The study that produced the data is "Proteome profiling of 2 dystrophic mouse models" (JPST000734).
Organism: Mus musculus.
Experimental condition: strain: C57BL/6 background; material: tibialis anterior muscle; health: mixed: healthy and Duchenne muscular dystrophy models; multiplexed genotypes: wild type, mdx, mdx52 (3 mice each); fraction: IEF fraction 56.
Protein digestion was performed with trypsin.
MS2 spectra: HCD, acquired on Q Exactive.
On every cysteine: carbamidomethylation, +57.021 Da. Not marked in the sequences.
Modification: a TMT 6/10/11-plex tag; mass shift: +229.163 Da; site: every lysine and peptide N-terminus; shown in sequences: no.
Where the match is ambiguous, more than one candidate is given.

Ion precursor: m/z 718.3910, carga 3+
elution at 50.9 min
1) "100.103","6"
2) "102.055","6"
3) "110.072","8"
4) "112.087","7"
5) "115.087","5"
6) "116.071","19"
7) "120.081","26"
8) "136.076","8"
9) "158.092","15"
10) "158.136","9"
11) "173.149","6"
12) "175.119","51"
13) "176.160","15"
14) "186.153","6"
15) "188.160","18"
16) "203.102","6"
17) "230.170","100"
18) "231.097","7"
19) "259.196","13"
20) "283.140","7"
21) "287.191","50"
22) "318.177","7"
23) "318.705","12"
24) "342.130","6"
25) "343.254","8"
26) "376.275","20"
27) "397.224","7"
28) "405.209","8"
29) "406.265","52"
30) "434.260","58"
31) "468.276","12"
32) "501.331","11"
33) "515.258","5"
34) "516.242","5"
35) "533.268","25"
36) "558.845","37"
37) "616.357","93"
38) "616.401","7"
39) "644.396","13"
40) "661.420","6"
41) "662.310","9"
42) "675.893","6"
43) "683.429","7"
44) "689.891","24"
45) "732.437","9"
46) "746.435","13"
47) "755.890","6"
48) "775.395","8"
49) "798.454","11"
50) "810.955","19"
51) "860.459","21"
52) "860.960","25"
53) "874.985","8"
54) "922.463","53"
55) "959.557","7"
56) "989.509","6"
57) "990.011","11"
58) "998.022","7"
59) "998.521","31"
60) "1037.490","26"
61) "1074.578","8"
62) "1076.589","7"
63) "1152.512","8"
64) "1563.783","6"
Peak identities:
y1: 175.119
y2: 318.177
y3: 405.209
y4: 533.268
y5: 662.310
y6: 775.395
y7: 922.463
y8: 1037.490
y9: 1152.512
y12(2+): 860.459
b1: 287.191
b2: 434.260
b4: 644.396
b5(2+): 501.331
b6(2+): 558.845
b7(2+): 616.357
b8(2+): 689.891
b9(2+): 746.435
b10(2+): 810.955
b11(2+): 874.985
y1-NH3: 158.092
y4-H2O: 515.258
y4-NH3: 516.242
a1: 259.196
a2: 406.265
a4: 616.401
int. SE(me)-CO: 203.102
int. SE(me): 231.097
int. PIKD: 683.429
int. PIKDD: 798.454
imm. E: 102.055
imm. R-NH3: 112.087
imm. F: 120.081
intact tag: 230.170
y12(2+) M+1: 860.960
Peptide call: GFPIKDDFLEQSE(me)R 0.90
Modified residues: methylation on E13 | Mass error: -2.7 ppm | Intensity explained: 75% | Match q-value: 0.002 | Precursor neutral mass: 2152.151 Da